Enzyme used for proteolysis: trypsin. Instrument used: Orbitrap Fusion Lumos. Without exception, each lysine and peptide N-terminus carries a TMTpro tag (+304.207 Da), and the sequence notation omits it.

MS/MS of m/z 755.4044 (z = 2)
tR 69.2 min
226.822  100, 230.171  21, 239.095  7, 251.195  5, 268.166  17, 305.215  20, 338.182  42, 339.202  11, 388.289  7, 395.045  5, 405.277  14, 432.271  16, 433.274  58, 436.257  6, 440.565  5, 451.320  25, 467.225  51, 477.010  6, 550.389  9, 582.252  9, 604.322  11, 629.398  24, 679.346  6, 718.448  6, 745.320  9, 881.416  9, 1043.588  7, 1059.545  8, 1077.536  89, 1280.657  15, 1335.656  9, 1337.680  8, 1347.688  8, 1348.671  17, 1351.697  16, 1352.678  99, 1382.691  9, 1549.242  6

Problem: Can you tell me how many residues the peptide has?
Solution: 9 residues.

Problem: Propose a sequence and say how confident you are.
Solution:
- QPVWLDEYR (0.98)

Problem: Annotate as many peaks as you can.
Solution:
whole tag	305.215
y2	338.182
a1	405.277
b1	433.274
y3	467.225
y4	582.252
b3	629.398
y6	881.416
b6	1043.588
y8	1077.536

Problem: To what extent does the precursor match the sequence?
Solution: The m/z should be 755.4047 in theory, so the error is -0.4 ppm.

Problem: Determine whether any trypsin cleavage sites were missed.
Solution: Missed sites: 0.

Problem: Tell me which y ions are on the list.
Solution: y2, y3, y4, y6 and y8.

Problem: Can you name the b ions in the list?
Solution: b1, b3 and b6.